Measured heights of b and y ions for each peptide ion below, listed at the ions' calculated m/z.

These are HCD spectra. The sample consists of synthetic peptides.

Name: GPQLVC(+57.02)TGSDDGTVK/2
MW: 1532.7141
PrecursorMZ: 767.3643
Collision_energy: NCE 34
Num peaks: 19
147.113 127 y1
155.081 197 b2
246.181 96 y2
283.140 731 b3
347.229 54 y3
396.224 466 b4
404.250 450 y4
495.293 130 b5
519.277 286 y5
634.304 96 y6
655.323 16 b6
721.336 115 y7
738.854 20 y14++
778.358 318 y8
879.405 378 y9
1039.436 999 y10
1138.505 691 y11
1251.589 293 y12
1379.647 42 y13

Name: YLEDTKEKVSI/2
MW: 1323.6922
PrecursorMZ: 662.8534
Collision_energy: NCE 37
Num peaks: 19
132.102 320 y1
219.134 999 y2
277.155 959 b2
406.197 80 b3
446.297 360 y4
460.258 80 y8++
521.224 120 b4
524.780 160 y9++
575.340 200 y5
581.322 160 y10++
622.272 40 b5
703.435 200 y6
804.483 200 y7
879.409 240 b7
919.509 160 y8
1007.504 120 b8
1048.552 360 y9
1106.573 120 b9
1161.636 40 y10

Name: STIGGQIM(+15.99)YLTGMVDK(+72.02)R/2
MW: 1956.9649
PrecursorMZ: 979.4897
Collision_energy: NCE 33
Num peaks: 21
175.119 224 y1
189.087 87 b2
302.171 33 b3
359.193 60 b4
375.235 999 y2
490.262 174 y3
544.273 86 b6
589.330 124 y4
657.357 75 b7
720.371 72 y5
777.392 558 y6
878.440 798 y7
967.455 26 b9
991.524 469 y8
1154.587 680 y9
1238.609 311 b12
1301.623 396 y10
1414.707 157 y11
1542.766 38 y12
1599.787 51 y13
1656.808 78 y14

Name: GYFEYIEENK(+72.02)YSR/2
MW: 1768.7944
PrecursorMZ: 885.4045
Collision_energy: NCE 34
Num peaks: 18
175.119 166 y1
221.092 267 b2
262.151 147 y2
368.160 230 b3
425.214 157 y3
497.203 129 b4
555.775 5 y8++
625.330 101 y4
637.307 6 y9++
660.266 38 b5
739.373 310 y5
868.416 416 y6
902.393 7 b7
997.458 999 y7
1110.543 792 y8
1273.606 609 y9
1402.649 278 y10
1549.717 61 y11

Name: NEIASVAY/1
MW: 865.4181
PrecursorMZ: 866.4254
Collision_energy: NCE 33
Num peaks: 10
182.081 50 y1
244.093 999 b2
253.118 90 y2
352.187 20 y3
357.177 809 b3
428.214 230 b4
510.256 10 y5
515.246 70 b5
614.314 20 b6
685.352 40 b7

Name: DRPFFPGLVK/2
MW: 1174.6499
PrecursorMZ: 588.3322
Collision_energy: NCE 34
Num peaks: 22
147.113 600 y1
246.181 390 y2
272.135 193 b2
332.166 20 b5++
359.265 38 y3
380.692 31 b6++
409.203 85 b7++
416.287 36 y4
452.768 56 y8++
465.745 43 b8++
513.340 230 y5
515.279 7 b9++
516.257 69 b4
530.819 313 y9++
660.408 65 y6
663.325 361 b5
760.378 7 b6
807.476 18 y7
817.399 999 b7
904.529 176 y8
930.483 997 b8
1029.552 348 b9

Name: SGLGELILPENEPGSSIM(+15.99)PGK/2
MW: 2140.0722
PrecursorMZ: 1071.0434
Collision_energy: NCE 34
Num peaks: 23
145.061 19 b2
147.113 77 y1
204.134 103 y2
258.145 200 b3
301.187 630 y3
315.166 128 b4
444.209 502 b5
448.222 292 y4
557.293 828 b6
561.307 57 y5
648.339 101 y6
670.377 419 b7
735.371 47 y7
736.359 30 y14++
783.461 121 b8
792.392 28 y8
889.445 758 y9
1018.487 55 y10
1132.530 115 y11
1261.573 28 y12
1358.626 999 y13
1471.710 304 y14
1584.794 72 y15

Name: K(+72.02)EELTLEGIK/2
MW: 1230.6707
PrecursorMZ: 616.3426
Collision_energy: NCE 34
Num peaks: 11
147.113 418 y1
260.197 105 y2
317.218 321 y3
330.166 443 b2
446.261 172 y4
459.209 360 b3
559.345 122 y5
660.393 287 y6
773.477 236 y7
902.519 999 y8
1031.562 535 y9

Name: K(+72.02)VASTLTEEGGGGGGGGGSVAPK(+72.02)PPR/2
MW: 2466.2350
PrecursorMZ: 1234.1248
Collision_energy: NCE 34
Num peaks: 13
175.119 268 y1
300.192 247 b2
369.224 999 y3
371.229 340 b3
666.393 768 y5
737.430 550 y6
1265.660 235 y14
1322.681 214 y15
1379.703 198 y16
1436.724 430 y17
1565.767 338 y18
1694.809 275 y19
1795.857 234 y20